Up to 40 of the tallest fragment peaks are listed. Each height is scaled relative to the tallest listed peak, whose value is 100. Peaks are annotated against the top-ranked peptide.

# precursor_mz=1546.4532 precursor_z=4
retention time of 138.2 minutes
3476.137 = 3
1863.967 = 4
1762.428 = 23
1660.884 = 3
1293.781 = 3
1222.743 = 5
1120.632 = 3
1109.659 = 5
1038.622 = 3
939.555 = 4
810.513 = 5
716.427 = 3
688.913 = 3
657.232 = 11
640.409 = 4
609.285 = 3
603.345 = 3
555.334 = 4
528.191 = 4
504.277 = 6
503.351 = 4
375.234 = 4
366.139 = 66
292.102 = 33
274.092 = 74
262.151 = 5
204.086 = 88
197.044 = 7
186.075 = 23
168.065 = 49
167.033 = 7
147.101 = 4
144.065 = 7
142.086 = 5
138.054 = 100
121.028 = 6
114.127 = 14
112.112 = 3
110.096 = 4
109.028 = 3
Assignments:
262.151  y2 +SR
375.234  y3 +I
504.277  y4 +E
603.345  y5 +V
716.427  y6 +L
1120.632  y9 +YLQ
503.351  b2 +[TMTpro]-VV
640.409  b3 +H
810.513  b5 +AV
939.555  b6 +E
1038.622  b7 +V
1109.659  b8 +A
555.334  b8++
1222.743  b9 +L
1293.781  b10 +A
688.913  b11-H2O++
138.054  ox HexNAc fragment
144.065  ox HexNAc fragment
168.065  ox HexNAc-2H2O
186.075  ox HexNAc-H2O
204.086  ox HexNAc
274.092  ox NeuAc-H2O
292.102  ox NeuAc
366.139  ox HexHexNAc
528.191  ox Hex2HexNAc
657.232  ox HexHexNAcNeuAc
1660.884  Y0++
1762.428  Y1++
1863.967  Y2++
Possible sequences:
- [TMTpro]-VVHAVEVALATFNAESN[Glycan:HexNAc5Hex6NeuAc3]GSYLQLVEISR as its M+1 isotope, probability 0.90
Molecular formula: C251[13C]7H415N45[15N]2O125 | Calculated mass: 6180.7738 Da | Cleavages seen: 14 of 27 | Protein match: Alpha-2-HS-glycoprotein (AHSG, P12763) | Protein positions: 160-187 | Taxon: Bos taurus | Observed mass: 6181.784 Da (M+1 peak)

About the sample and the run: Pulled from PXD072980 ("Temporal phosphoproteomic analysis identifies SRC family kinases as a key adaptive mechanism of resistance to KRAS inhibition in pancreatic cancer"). The sample analysed here came from Homo sapiens. The protease here was trypsin. Spectra were recorded on Orbitrap Exploris 480 using HCD fragmentation.